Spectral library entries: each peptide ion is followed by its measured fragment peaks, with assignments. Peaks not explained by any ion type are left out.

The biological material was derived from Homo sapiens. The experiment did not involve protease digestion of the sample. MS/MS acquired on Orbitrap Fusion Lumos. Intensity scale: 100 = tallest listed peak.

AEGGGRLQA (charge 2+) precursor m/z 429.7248
102.055:5% = imm. E,173.093:29% = a2,201.087:16% = b2,292.662:1% = y6-NH3++,328.174:1% = int GGGR,544.322:2% = y5,601.344:7% = y6,641.338:5% = b7,658.365:100% = y7,769.398:6% = b8,
787.408:6% = y8
Confidence in the match: confident, 99%